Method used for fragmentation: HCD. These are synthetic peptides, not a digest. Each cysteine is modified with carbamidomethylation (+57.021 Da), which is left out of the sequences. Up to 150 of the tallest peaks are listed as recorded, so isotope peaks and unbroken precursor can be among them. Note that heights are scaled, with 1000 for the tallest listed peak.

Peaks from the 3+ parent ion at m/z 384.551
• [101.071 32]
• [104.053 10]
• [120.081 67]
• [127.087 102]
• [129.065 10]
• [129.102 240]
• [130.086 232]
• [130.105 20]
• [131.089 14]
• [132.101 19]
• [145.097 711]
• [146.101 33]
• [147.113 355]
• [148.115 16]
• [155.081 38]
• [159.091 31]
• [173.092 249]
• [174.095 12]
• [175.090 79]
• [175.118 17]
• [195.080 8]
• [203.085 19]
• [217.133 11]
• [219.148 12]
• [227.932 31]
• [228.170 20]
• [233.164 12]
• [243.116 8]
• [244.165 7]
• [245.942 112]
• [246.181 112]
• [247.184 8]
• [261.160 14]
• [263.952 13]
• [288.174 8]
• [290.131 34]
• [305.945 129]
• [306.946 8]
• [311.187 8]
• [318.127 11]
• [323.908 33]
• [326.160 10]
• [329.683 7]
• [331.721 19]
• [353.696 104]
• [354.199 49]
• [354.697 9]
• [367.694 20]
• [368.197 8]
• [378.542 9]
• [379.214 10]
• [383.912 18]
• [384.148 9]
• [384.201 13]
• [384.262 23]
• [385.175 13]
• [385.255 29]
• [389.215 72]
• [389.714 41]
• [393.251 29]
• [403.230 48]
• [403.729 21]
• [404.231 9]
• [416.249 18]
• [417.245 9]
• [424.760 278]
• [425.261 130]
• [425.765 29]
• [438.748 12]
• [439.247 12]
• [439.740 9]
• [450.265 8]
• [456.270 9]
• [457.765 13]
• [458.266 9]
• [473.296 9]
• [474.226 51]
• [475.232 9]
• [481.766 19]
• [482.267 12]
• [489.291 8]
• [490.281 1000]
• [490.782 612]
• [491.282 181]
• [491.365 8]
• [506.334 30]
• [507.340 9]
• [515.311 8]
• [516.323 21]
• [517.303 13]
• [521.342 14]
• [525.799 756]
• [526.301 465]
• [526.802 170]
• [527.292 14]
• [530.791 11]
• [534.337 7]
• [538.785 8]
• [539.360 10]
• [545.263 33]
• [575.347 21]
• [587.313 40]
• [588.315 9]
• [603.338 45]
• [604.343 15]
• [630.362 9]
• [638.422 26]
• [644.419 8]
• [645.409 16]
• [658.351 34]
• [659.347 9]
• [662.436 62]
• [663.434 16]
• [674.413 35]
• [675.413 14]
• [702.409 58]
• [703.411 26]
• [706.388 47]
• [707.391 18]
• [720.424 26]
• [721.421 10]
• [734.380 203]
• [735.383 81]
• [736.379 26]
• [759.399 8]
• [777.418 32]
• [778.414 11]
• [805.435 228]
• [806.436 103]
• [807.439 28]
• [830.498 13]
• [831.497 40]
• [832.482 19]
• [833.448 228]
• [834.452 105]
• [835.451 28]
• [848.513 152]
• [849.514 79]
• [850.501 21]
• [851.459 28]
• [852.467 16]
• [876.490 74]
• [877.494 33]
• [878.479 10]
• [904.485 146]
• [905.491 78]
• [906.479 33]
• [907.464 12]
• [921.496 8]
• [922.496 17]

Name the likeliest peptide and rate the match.
TAMWRLFVK (0.99)

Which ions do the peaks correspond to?
147.113 is y1, 246.181 is y2, 393.251 is y3, 506.334 is y4, 662.436 is y5, 331.721 is y5^2+, 848.513 is y6, 424.760 is y6^2+, 490.281 is y7^2+, 525.799 is y8^2+, 173.092 is b2, 759.399 is b6, 129.102 is y1-H2O, 130.086 is y1-NH3, 228.170 is y2-H2O, 645.409 is y5-NH3, 416.249 is y6-NH3^2+, 481.766 is y7-NH3^2+, 155.081 is b2-H2O, 145.097 is a2, 175.090 is internal AM-CO, 203.085 is internal AM, 233.164 is internal LF-CO, 261.160 is internal LF, 290.131 is internal MW-CO, 318.127 is internal MW, 456.270 is internal WRL, 474.226 is internal MWR, 545.263 is internal AMWR, 587.313 is internal MWRL, 603.338 is internal WRLF, 104.053 is imm M, 120.081 is imm F, 159.091 is imm W, 130.105 is y1-H2O isotope, 131.089 is y1-NH3 isotope, 146.101 is a2 isotope, 148.115 is y1 isotope, 174.095 is b2 isotope, 247.184 is y2 isotope, 425.261 is y6^2+ isotope, 425.765 is y6^2+ 2nd isotope, 475.232 is internal MWR isotope, 482.267 is y7-NH3^2+ isotope, 490.782 is y7^2+ isotope, 491.282 is y7^2+ 2nd isotope, 507.340 is y4 isotope, 526.301 is y8^2+ isotope, 526.802 is y8^2+ 2nd isotope, 588.315 is internal MWRL isotope, 604.343 is internal WRLF isotope, 663.434 is y5 isotope, 849.514 is y6 isotope

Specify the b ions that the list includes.
b2 and b6.

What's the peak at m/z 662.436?
At m/z 662.436 the ion is y5, which denotes the last 5 residues (RLFVK), charge 1+.